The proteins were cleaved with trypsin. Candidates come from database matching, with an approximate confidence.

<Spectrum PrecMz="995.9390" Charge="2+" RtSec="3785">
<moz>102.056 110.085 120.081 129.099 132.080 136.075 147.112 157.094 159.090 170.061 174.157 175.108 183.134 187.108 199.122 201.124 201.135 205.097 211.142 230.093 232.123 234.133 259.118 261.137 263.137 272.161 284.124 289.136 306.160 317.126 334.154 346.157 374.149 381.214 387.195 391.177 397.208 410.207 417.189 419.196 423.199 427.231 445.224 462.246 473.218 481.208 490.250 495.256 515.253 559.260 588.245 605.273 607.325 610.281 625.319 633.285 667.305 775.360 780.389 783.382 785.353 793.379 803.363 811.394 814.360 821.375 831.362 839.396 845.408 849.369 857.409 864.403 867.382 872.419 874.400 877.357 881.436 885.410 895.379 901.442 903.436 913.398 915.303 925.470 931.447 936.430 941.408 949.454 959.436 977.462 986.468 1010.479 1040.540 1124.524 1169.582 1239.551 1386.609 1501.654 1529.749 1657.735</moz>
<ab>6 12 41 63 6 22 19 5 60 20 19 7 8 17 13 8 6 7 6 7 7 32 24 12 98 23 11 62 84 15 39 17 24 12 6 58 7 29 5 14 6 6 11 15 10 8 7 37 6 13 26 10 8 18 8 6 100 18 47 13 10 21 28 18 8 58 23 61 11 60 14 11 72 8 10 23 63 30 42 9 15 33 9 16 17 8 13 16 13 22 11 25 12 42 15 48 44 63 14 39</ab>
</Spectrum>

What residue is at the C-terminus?
K, lysine.

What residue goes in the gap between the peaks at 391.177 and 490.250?
With a residue mass of 99.068, valine (V) matches the gap of 99.073.

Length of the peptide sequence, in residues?
The peptide has 17 residues.

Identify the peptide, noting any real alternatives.
1. WFGVDFDNETIGDNFSK (prob. 90%)

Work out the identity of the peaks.
y1 at 147.11, y3 at 381.21, y4 at 495.26, y5 at 610.28, y6 at 667.31, y7 at 780.39, y8 at 881.44, y9 at 1010.48, y10 at 1124.52, y11 at 1239.55, y12 at 1386.61, y13 at 1501.65, y15 at 1657.74, b2 at 334.15, b3 at 391.18, b4 at 490.25, b5 at 605.27, y8-NH3 at 864.40, a2 at 306.16, int. FG at 205.10, int. TIG at 272.16, int. FGVD at 419.20, E immonium at 102.06, F immonium at 120.08, W immonium at 159.09

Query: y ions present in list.
y1, y3, y4, y5, y6, y7, y8, y9, y10, y11, y12, y13 and y15.

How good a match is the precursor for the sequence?
-5.5 ppm, based on a calculated m/z of 995.9445.